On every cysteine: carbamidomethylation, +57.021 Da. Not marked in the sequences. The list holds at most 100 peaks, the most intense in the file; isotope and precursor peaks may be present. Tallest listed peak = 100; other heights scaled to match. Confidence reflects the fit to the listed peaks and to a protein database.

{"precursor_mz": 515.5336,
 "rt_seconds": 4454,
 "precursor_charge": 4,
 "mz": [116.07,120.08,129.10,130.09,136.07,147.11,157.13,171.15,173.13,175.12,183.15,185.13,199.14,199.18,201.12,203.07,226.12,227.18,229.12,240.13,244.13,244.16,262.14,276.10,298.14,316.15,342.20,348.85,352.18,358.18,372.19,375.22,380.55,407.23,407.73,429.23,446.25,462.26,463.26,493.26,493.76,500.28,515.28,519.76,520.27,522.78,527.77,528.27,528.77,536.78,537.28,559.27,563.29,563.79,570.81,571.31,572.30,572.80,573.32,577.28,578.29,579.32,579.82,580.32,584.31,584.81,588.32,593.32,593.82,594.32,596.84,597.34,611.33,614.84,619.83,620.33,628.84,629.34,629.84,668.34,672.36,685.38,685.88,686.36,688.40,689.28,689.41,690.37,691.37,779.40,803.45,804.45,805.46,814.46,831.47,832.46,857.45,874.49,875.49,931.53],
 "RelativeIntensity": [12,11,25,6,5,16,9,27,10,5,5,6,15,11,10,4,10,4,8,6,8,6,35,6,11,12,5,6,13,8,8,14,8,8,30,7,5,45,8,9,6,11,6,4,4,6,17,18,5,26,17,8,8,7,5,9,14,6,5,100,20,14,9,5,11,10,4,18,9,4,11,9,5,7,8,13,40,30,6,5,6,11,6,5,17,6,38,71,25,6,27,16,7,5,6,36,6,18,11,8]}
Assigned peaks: 147.11 -> y1 +K | 262.14 -> y2 +D | 375.22 -> y3 +L | 462.26 -> y4 +S | 577.28 -> y5 +D | 690.37 -> y6 +L | 803.45 -> y7 +L | 874.49 -> y8 +A | 372.19 -> b3 +KQD | 500.28 -> b4 +K | 857.45 -> b7 +PIM[+15.9949] | 429.23 -> b7^2+ | 493.26 -> b8^2+ +Q | 536.78 -> b9^2+ +S | 593.32 -> b10^2+ +I | 628.84 -> b11^2+ +A | 685.38 -> b12^2+ +L | 129.10 -> y1-H2O | 130.09 -> y1-NH3 | 244.13 -> y2-H2O | 559.27 -> y5-H2O | 672.36 -> y6-H2O | 240.13 -> b2-NH3 | 120.08 -> b2-H2O^2+ | 579.32 -> b5-H2O | 527.77 -> b9-H2O^2+ | 528.27 -> b9-NH3^2+ | 584.31 -> b10-H2O^2+ | 619.83 -> b11-H2O^2+ | 620.33 -> b11-NH3^2+ | 157.13 -> internal-IA-CO | 173.13 -> internal-SI-CO | 185.13 -> internal-IA | 199.18 -> internal-LL-CO | 201.12 -> internal-SI | 203.07 -> internal-DS | 227.18 -> internal-LL | 229.12 -> internal-LD | 276.10 -> internal-M[+15.9949]Q | 298.14 -> internal-LDS-H2O | 316.15 -> internal-LDS | 342.20 -> internal-LLD | 358.18 -> internal-PIM[+15.9949] | 463.26 -> y4 isotope | 493.76 -> b8^2+ isotope | 528.77 -> b9-NH3^2+ isotope | 537.28 -> b9^2+ isotope | 578.29 -> y5 isotope | 580.32 -> b5-H2O isotope | 584.81 -> b10-H2O^2+ isotope | 593.82 -> b10^2+ isotope | 594.32 -> b10^2+ 2nd isotope | 629.34 -> b11^2+ isotope | 629.84 -> b11^2+ 2nd isotope | 685.88 -> b12^2+ isotope | 691.37 -> y6 isotope | 804.45 -> y7 isotope | 805.46 -> y7 2nd isotope | 875.49 -> y8 isotope
First choice: KQDKPIM[+15.9949]QSIALLDSLDK [very strong, 99%]
PTMs: oxidation on M7
Molecular formula: C89H155N23O30S
Theoretical neutral mass: 2058.1031 Da
Error: +1.1 ppm
Bonds covered: 13 of 17
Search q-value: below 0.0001
Protein match: Nucleolar protein 56 (TGME49_247470, A0A125YGZ7)
Residues: 179-196
Species: Toxoplasma gondii
Order not fixed by the main ion series: K1-D3, P5-M7

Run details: The sample under study is from Toxoplasma gondii ME49. Conditions of this sample: strain: ME49; extract: in-gel tryptic digest. The enzyme used for digestion was trypsin. The instrument used was Orbitrap Eclipse.